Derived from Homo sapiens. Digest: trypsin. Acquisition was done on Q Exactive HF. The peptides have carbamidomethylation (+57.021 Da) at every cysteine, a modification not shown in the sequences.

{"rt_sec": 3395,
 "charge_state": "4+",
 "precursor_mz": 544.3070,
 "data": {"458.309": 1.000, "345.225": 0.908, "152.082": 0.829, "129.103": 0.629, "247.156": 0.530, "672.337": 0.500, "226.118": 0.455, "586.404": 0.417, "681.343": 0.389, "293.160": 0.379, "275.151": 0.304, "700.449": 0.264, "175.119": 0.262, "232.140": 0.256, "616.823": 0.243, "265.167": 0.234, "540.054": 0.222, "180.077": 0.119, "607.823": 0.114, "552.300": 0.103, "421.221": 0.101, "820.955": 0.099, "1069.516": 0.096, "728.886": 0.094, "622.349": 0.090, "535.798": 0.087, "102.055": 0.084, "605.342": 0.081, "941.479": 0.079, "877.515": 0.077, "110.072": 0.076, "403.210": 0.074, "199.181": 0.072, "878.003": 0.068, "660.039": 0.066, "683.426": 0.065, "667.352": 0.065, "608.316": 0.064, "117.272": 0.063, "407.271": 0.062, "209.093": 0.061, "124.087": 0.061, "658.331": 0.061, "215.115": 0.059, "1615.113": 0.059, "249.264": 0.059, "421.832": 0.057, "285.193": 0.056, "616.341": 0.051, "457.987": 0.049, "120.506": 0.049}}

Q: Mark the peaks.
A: 458.309 (y4); 345.225 (y3); 152.082 (a1); 672.337 (b11-H2O 2+); 586.404 (y5); 681.343 (b11 2+); 293.160 (b2); 275.151 (b2-H2O); 700.449 (y6); 175.119 (y1); 232.140 (y2); 616.823 (b10 2+); 265.167 (a2); 540.054 (parent-NH3 4+); 180.077 (b1); 607.823 (b10-H2O 2+); 552.300 (b9 2+); 421.221 (b3); 820.955 (y14 2+); 728.886 (y12 2+); 102.055 (Imm-E); 605.342 (b5); 877.515 (y15 2+); 110.072 (Imm-H); 403.210 (b3-H2O); 683.426 (y6-NH3); 608.316 (b10-NH3 2+); 407.271 (y7 2+); 215.115 (y2-NH3); 285.193 (y5-NH3 2+)

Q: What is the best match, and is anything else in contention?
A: (+42.01)-HLQLAIRNDEELNKLLGR (probable, 85%); something unlisted (unlikely, 15%)